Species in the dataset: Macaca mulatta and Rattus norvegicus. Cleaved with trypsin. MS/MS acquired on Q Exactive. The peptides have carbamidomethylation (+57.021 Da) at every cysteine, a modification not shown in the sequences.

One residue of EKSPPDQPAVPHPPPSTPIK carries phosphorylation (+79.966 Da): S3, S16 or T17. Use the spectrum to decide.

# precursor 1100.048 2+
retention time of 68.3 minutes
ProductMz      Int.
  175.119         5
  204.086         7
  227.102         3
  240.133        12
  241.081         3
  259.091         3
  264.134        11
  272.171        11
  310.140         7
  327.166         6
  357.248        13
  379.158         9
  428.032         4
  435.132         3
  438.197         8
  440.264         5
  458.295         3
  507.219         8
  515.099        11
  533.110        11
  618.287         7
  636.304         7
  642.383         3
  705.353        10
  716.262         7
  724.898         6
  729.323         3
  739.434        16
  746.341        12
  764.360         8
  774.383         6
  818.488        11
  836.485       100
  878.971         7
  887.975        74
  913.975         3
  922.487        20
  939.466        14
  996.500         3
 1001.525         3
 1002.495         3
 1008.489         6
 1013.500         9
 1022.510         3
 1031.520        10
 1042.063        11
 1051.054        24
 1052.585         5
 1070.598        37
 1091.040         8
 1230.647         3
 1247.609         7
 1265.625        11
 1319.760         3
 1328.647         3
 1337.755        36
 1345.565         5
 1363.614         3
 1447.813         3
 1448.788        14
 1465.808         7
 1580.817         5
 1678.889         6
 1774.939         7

Placement on S3 fits y8 at 836.485, y17++ at 887.975 and y10 at 1070.598; placement on S16 does not. Fits S3, not T17: y8 at 836.485, y17++ at 887.975 and y10 at 1070.598. site: S3 | peptide: EKS(ph)PPDQPAVPHPPPSTPIK.

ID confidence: 99%
Identified fragments: b2-H2O 240.133 | PPD internal 310.140 | b3-H3PO4 327.166 | y3 357.248 | PPDQ internal 438.197 | y4 458.295 | b6-H3PO4 636.304 | y6 642.383 | b6-H2O 716.262 | y14-NH3++ 724.898 | y7 739.434 | b7-H3PO4 764.360 | y8 836.485 | y17-H2O++ 878.971 | y17++ 887.975 | y18-H3PO4++ 922.487 | b10-H3PO4 1031.520 | prec-H3PO4++ 1051.054 | y10-H2O 1052.585 | y10 1070.598 | prec-H2O++ 1091.040 | b12-H3PO4 1265.625 | y13 1337.755 | b12 1363.614 | y14-H2O 1447.813 | y14-NH3 1448.788 | y14 1465.808 | y17 1774.939